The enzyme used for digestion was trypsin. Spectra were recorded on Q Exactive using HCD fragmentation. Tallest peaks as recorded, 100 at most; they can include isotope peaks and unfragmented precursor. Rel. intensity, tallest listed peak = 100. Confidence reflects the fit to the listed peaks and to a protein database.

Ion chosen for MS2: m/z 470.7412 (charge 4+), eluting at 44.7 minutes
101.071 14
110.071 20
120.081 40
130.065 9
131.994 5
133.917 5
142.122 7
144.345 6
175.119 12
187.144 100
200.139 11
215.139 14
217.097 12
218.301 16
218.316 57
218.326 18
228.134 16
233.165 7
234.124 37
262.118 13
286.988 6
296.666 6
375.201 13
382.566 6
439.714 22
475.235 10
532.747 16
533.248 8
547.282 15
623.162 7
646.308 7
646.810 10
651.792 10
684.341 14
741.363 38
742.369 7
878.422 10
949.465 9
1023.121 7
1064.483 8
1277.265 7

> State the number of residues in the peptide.
The peptide is 17 residues long.

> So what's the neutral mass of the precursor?
In daltons, 1878.936, from (m/z − 1.00728) × 4.

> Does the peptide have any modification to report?
None to report.

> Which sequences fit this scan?
TLNFLNIDAHGHTAAER
ID confidence: 99%
Competing matches: none close

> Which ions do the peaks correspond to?
110.071 is imm. H; 120.081 is imm. F; 175.119 is y1; 187.144 is a2; 200.139 is internal LN-CO; 215.139 is b2; 228.134 is internal LN; 234.124 is internal NF-CO; 262.118 is internal NF; 375.201 is y3; 439.714 is y8^2; 475.235 is y9^2; 532.747 is y10^2; 533.248 is y10^2 13C; 547.282 is y5; 646.308 is y12^2; 646.810 is y12^2 13C; 684.341 is y6; 741.363 is y7; 742.369 is y7 13C; 878.422 is y8; 949.465 is y9; 1064.483 is y10

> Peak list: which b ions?
b2.